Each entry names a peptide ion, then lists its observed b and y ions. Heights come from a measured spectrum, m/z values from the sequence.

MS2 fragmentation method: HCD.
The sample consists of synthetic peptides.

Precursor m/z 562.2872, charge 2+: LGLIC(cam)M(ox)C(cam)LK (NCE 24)
147.113	12	y1
171.113	10	b2
260.197	2	y2
284.197	48	b3
364.150	3	y5++
397.281	10	b4
420.228	5	y3
420.692	16	y6++
477.234	37	y7++
505.745	15	y8++
557.312	2	b5
567.263	14	y4
727.294	100	y5
840.378	65	y6
864.378	3	b7
953.462	10	y7
977.462	7	b8
1010.483	29	y8

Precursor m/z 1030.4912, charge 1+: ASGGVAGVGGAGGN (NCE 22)
372.188	6	b5
375.162	3	y5
432.184	28	y6
443.225	6	b6
500.246	14	b7
531.252	19	y7
588.274	76	y8
599.315	100	b8
656.336	25	b9
659.311	58	y9
713.358	18	b10
758.379	5	y10
784.395	59	b11
815.401	7	y11
841.416	23	b12
872.422	20	y12
898.438	23	b13
959.454	3	y13

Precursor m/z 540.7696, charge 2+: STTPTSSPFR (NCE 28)
175.119	2	y1
189.087	8	b2
290.135	2	b3
347.680	1	y6++
396.206	95	y7++
419.240	7	y3
446.730	41	y8++
506.272	8	y4
593.304	16	y5
694.352	17	y6
791.405	100	y7
892.452	15	y8

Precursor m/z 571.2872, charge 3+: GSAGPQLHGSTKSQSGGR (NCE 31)
145.061	14	b2
216.098	2	b3
273.119	14	b4
289.162	5	y3
296.146	2	y6++
360.193	7	y7++
376.194	13	y4
454.233	3	y9++
482.744	26	y10++
504.252	10	y5
551.273	56	y11++
591.284	34	y6
604.805	3	b13++
607.815	28	y12++
671.845	12	y13++
719.379	3	y7
720.371	99	y14++
740.861	2	b16++
748.374	3	b8
748.882	100	y15++
784.400	51	y16++
820.427	3	y8
907.459	5	y9
964.481	16	y10
1101.540	12	y11
1214.624	2	y12

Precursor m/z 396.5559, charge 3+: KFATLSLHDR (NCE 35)
175.119	75	y1
214.106	41	y3++
270.648	8	y4++
276.171	3	b2
290.146	34	y2
314.164	16	y5++
347.208	3	b3
370.706	13	y6++
421.230	11	y7++
427.205	78	y3
448.255	8	b4
456.749	6	y8++
530.283	6	y9++
540.289	37	y4
561.340	5	b5
627.321	100	y5
648.372	3	b6
740.405	35	y6
841.453	29	y7
912.490	12	y8

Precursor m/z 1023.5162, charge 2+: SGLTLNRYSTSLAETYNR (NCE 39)
175.119	100	y1
258.145	35	b3
289.162	11	y2
359.193	46	b4
452.225	16	y3
553.273	75	y4
682.315	8	y5
730.860	10	y12++
742.421	21	b7
753.353	30	y6
844.424	9	y14++
866.437	17	y7
894.947	10	y15++
953.469	30	y8
992.516	21	b9
1054.516	20	y9
1093.564	10	b10
1141.548	56	y10
1180.596	30	b11
1293.680	18	b12
1304.612	74	y11
1364.717	17	b13
1493.759	26	b14
1757.870	9	b16
1871.913	9	b17

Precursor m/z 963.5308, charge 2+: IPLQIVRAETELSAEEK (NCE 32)
147.113	71	y1
211.144	46	b2
276.155	94	y2
324.228	11	b3
405.198	39	y3
452.287	38	b4
476.235	43	y4
563.267	66	y5
565.371	15	b5
625.859	54	b11++
664.439	6	b6
676.351	27	y6
682.401	26	b12++
725.917	21	b13++
737.891	5	y13++
761.435	7	b14++
801.920	12	y14++
805.394	13	y7
820.540	12	b7
825.957	24	b15++
858.462	10	y15++
890.478	14	b16++
906.441	27	y8
906.989	100	y16++
1020.620	26	b9
1035.484	8	y9
1106.521	7	y10
1121.668	6	b10
1250.710	74	b11
1361.691	16	y12
1363.794	34	b12
1450.826	25	b13
1474.775	16	y13
1521.864	36	b14
1602.833	9	y14
1650.906	52	b15
1715.917	8	y15
1779.949	22	b16

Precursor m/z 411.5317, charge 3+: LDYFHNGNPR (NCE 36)
175.119	16	y1
229.118	5	b2
272.172	23	y2
347.673	45	y6++
386.215	4	y3
421.207	7	y7++
443.236	37	y4
502.738	2	y8++
557.279	100	y5
694.338	48	y6
841.406	15	y7

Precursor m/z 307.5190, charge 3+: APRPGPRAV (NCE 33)
118.086	5	y1
189.123	3	y2
221.642	2	y4++
298.679	11	y6++
325.198	3	b3
345.224	5	y3
366.717	2	b7++
376.730	24	y7++
425.256	82	y8++
442.277	16	y4
479.272	4	b5
499.299	26	y5
596.352	100	y6

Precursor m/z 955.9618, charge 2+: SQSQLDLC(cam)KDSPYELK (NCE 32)
147.113	28	y1
216.098	100	b2
260.197	44	y2
303.130	23	b3
389.239	14	y3
431.188	12	b4
544.273	7	b5
552.303	7	y4
649.356	33	y5
659.299	14	b6
736.388	47	y6
848.417	30	y14++
851.415	23	y7
979.509	16	y8
1139.540	30	y9
1252.624	33	y10
1262.568	14	b11
1367.651	35	y11
1480.735	19	y12
1608.794	9	y13